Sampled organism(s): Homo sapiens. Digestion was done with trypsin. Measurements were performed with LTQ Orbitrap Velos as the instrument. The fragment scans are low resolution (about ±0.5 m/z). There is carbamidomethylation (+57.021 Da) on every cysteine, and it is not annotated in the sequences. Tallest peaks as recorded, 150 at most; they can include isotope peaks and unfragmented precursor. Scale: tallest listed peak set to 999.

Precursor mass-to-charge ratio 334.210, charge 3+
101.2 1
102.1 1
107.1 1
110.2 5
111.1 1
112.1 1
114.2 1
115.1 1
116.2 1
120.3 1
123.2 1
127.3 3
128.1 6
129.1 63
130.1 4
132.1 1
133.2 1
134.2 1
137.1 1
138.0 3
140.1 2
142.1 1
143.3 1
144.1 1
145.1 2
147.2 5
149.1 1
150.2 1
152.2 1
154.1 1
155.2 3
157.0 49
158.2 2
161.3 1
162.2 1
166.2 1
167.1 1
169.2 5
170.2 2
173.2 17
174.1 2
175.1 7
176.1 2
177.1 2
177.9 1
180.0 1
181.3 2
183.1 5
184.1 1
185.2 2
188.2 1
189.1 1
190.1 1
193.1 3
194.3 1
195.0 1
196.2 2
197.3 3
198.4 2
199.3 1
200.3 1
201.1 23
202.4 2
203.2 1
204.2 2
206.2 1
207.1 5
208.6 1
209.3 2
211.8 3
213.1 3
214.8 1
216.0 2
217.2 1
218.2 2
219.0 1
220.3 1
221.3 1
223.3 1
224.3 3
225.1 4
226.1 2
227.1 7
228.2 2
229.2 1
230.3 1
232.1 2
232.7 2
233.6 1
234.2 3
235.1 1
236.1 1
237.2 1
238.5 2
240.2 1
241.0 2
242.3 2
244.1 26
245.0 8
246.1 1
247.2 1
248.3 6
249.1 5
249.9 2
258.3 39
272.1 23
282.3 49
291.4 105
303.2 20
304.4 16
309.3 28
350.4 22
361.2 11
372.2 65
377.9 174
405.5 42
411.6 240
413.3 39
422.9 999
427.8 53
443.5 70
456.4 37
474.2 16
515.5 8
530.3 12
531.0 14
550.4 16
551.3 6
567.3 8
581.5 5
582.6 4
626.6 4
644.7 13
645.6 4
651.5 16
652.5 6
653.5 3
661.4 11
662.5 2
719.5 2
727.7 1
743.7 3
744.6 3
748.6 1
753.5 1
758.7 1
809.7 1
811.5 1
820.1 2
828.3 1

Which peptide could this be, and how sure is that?
1. GVTVEVIRK, secure

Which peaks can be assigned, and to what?
y6++ (372.2), y7++ +T (422.9), y7+++ (282.3), b2 +GV (157.0), b8++ (427.8)

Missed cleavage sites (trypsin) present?
It contains 1, located after R8.

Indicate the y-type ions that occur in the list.
y6 and y7.